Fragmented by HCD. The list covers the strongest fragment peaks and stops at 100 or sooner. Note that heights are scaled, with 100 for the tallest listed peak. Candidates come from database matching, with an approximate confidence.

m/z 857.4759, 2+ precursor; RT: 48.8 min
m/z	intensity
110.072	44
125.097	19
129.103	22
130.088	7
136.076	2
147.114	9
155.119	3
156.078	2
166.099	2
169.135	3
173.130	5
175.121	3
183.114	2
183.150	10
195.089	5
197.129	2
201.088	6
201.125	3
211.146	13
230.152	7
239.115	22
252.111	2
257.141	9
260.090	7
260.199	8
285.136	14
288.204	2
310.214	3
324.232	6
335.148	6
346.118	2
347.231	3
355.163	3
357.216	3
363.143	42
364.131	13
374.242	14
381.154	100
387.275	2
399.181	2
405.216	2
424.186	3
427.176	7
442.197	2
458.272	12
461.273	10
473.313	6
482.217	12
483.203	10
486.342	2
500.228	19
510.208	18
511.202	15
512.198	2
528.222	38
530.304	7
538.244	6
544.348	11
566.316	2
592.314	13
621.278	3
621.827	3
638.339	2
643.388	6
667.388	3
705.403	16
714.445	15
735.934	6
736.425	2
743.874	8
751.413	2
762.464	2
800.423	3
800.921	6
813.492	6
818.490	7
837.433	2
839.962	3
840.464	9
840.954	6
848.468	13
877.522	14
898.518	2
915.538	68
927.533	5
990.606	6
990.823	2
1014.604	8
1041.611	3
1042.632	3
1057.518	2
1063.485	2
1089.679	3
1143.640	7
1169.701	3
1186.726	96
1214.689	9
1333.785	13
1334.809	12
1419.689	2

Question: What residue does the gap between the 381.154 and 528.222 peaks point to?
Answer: The spacing of 147.068 matches phenylalanine (F), whose residue mass is 147.068.

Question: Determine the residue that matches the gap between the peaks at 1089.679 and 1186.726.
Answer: That is a gap of 97.047, so it matches proline (P) (residue mass 97.053).

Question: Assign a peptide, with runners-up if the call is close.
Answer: ENHFPVIYGIAVNIK
How sure: 99%

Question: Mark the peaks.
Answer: 381.15 (b3), 1186.73 (y11), 110.07 (imm H), 363.14 (b3-H2O), 528.22 (b4), 129.10 (y1-H2O), 500.23 (a4), 510.21 (b4-H2O), 714.45 (y7), 511.20 (b4-NH3), 374.24 (y3), 285.14 (internal HF), 877.52 (y8), 364.13 (b3-NH3), 1333.79 (y12), 848.47 (parent-H2O^2), 544.35 (y5), 147.11 (y1), 257.14 (internal HF-CO), 260.20 (y2), 530.30 (internal PVIYG), 130.09 (y1-NH3), 473.31 (y4), 643.39 (internal PVIYGI), 735.93 (y13^2), 990.61 (y9), 310.21 (internal PVI), 357.22 (y3-NH3), 169.14 (internal PV-CO), 1169.70 (y11-NH3), 1089.68 (y10), 405.22 (internal YGIA), 1057.52 (b9), 837.43 (b7), 252.11 (internal NH), 399.18 (internal NHF), 197.13 (internal PV), 136.08 (imm Y)

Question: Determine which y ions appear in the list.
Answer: y1, y2, y3, y4, y5, y7, y8, y9, y10, y11, y12 and y13.